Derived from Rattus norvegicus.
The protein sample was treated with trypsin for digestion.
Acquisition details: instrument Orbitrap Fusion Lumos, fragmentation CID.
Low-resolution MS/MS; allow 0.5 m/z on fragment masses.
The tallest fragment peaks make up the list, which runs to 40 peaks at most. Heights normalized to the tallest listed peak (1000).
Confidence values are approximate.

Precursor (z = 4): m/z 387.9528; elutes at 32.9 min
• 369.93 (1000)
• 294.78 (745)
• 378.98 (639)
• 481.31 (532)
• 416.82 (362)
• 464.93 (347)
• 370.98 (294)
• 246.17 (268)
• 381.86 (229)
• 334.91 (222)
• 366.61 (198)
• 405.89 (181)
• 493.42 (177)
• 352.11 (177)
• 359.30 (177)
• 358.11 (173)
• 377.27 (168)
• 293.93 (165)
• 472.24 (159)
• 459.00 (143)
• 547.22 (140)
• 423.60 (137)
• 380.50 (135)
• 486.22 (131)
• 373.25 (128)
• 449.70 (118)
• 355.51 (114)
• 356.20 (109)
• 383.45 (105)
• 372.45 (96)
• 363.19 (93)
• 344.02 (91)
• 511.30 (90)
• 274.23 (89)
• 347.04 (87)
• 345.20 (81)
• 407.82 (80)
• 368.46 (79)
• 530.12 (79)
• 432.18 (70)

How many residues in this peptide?
Its length is 11 residues.

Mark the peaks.
363.19  y3 +TSR
547.22  y5 +PS
274.23  y5^2
416.82  y7^2 +ER
481.31  y8^2 +E
294.78  b3^2 +(tmt)-RSD
432.18  y4-18

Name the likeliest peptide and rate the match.
1. (tmt)-RSDEERPSTSR, 98%